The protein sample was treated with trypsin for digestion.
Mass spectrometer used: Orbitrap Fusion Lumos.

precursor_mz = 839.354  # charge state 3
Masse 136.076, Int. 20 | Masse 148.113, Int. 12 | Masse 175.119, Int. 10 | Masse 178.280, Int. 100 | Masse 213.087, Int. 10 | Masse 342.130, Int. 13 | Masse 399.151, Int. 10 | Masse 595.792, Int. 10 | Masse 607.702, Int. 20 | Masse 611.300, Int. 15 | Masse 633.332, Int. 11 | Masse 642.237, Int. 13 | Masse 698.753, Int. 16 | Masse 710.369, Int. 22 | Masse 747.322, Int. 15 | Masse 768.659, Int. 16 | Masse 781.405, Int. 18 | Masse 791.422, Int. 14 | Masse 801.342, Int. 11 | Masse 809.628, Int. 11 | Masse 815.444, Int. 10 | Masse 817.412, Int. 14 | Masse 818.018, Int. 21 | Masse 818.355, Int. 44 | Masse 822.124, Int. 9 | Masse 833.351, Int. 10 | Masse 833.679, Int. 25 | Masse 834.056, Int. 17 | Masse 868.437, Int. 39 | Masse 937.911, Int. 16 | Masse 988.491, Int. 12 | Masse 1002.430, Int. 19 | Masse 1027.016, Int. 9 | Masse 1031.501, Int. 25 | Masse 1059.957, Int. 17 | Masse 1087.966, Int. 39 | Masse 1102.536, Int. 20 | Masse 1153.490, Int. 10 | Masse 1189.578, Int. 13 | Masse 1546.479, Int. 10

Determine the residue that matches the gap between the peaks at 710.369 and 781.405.
The match is alanine (A): gap 71.036, residue mass 71.037.

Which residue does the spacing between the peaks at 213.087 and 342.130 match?
gap=129.043; residue=glutamate (E); residue mass=129.043

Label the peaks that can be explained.
- 175.119: y1
- 611.300: y5
- 710.369: y6
- 781.405: y7
- 868.437: y8
- 1031.501: y9
- 1102.536: y10
- 1189.578: y11
- 937.911: y16²⁺
- 1002.430: y17²⁺
- 1087.966: y19²⁺
- 768.659: y20³⁺
- 213.087: b2
- 342.130: b3
- 399.151: b4
- 642.237: b6
- 818.018: prec-CH4SO³⁺
- 833.351: prec-H2O³⁺
- 833.679: prec-NH3³⁺
- 136.076: immonium Y
- 818.355: prec-CH4SO³⁺ M+1

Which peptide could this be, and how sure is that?
DPEGNEYM[+15.9949]DM[+15.9949]LSAYSAVNQGHR (almost certain)